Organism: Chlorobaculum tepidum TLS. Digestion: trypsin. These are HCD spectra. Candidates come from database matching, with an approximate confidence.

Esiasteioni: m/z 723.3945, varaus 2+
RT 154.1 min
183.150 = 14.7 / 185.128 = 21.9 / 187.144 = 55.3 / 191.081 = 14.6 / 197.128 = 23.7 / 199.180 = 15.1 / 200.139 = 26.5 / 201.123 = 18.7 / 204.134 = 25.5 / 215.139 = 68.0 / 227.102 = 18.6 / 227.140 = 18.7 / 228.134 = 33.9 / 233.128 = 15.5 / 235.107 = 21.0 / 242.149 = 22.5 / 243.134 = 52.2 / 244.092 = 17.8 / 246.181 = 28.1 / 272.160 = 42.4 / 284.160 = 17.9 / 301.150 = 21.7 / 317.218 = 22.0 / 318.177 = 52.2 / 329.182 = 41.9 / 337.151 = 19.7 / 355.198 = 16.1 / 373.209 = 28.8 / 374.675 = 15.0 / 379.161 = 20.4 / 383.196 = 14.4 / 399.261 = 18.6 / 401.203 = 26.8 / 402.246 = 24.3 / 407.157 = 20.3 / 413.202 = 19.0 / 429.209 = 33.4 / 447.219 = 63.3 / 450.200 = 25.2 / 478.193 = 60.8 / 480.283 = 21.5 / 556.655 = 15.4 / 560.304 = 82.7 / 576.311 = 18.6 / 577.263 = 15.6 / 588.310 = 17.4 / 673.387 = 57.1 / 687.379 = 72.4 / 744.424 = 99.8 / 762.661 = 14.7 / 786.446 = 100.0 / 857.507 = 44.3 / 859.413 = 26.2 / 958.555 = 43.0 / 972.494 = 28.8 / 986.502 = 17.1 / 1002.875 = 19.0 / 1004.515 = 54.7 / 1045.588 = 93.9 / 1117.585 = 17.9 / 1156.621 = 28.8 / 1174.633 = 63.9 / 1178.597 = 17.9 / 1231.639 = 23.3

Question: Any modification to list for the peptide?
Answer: No, none.

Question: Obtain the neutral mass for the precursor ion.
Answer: 1444.774 Da [(m/z − 1.00728) × 2].

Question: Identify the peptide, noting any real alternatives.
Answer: SALESTLALLENGK
Probability correct: 0.99

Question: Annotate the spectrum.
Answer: [(204.134, "y2 +GK"), (318.177, "y3 +N"), (447.219, "y4 +E"), (560.304, "y5 +L"), (673.387, "y6 +L"), (744.424, "y7 +A"), (857.507, "y8 +L"), (958.555, "y9 +T"), (1045.588, "y10 +S"), (1174.633, "y11 +E"), (272.160, "b3 +SAL"), (401.203, "b4 +E"), (301.150, "y3-17"), (429.209, "y4-18"), (1156.621, "y11-18"), (383.196, "b4-18"), (373.209, "a4"), (399.261, "internal TLAL")]

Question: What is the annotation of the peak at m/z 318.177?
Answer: At m/z 318.177: y3, corresponding to the last 3 residues (NGK), charge 1+.